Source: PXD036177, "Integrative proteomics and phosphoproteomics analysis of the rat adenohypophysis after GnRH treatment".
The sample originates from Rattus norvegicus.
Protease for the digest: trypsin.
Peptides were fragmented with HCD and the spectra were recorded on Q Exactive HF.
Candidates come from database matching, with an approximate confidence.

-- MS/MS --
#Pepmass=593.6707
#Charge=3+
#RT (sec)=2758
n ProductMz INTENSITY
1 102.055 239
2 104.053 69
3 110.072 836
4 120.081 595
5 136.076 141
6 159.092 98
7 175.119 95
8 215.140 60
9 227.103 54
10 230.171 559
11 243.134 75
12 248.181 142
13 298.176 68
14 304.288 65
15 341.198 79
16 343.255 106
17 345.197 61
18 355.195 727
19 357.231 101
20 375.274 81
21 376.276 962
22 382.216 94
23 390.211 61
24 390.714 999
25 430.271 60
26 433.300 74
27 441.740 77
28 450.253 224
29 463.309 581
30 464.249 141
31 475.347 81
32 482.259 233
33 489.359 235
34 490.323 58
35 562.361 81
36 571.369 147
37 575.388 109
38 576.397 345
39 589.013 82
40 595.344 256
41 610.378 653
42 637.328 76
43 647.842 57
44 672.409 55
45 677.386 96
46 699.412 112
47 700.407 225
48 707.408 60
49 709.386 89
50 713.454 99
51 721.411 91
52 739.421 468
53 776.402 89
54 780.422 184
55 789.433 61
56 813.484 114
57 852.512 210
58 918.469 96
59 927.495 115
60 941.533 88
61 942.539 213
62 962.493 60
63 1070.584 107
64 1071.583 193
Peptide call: (+229.16)-DHLNAFLEFSK(+229.16) (confidence 99%)
Modifications: a TMT 6/10/11-plex tag on the N-terminus and a TMT 6/10/11-plex tag on K11; Formula: C77[13C]8H129N17[15N]2O22; Precursor mass error: +7.5 ppm; Matched intensity: 64%; Measured neutral mass: 1777.990 Da; Order taken from the database: none
Fragment ions: y1 = 376.276, y2 = 463.309, y3 = 610.378, y4 = 739.421, y5 = 852.512, b1 = 345.197, b2 = 482.259, b3 = 595.344, b3²⁺ = 298.176, b4 = 709.386, b4²⁺ = 355.195, b5 = 780.422, b5²⁺ = 390.714, b6 = 927.495, b6²⁺ = 464.249, y4-H2O = 721.411, internal-LE-CO = 215.140, internal-LE = 243.134, imm(E) = 102.055, imm(H) = 110.072, imm(F) = 120.081, tag ion = 230.171